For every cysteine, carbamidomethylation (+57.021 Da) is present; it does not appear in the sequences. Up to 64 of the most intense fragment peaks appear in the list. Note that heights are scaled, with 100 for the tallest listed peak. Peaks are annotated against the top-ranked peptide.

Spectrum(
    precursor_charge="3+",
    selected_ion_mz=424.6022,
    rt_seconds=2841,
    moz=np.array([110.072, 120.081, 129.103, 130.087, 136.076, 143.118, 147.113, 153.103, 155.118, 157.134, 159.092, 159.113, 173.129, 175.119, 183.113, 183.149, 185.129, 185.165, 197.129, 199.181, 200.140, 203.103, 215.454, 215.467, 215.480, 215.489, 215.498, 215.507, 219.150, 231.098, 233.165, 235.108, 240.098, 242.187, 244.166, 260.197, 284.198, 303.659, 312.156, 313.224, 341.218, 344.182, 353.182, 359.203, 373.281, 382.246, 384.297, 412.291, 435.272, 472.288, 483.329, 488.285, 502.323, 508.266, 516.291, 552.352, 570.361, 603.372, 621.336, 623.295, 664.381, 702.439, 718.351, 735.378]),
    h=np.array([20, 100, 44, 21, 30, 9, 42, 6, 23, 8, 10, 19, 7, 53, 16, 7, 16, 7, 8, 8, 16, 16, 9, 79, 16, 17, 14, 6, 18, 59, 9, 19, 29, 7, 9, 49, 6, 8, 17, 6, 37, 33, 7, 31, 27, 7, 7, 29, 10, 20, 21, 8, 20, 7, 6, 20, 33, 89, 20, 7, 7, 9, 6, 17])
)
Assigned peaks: 147.113 = y1 +K, 260.197 = y2 +L, 373.281 = y3 +I, 502.323 = y4 +E, 603.372 = y5 +T, 702.439 = y6 +V, 242.187 = b2 +KL, 313.224 = b3 +A, 412.291 = b4 +V, 483.329 = b5 +A, 570.361 = b6 +S, 129.103 = y1-H2O, 130.087 = y1-NH3, 233.165 = b5-H2O++, 552.352 = b6-H2O, 384.297 = a4, 284.198 = internal-LAV, 344.182 = internal-TEI
Putative peptide: KLAVASVTEILK, 99%
Modified residues: none; Molecular formula: C58H106N14O17; Calculated mass: 1270.7860 Da; Mass error: -1.0 ppm; Cleavages seen: 10 of 11; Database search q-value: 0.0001; Neutral mass: 1270.785 Da

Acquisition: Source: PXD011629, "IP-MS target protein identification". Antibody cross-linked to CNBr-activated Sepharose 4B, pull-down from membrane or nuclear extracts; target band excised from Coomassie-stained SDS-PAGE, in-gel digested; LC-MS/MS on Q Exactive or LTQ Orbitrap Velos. Protease: trypsin. Fragmentation = HCD.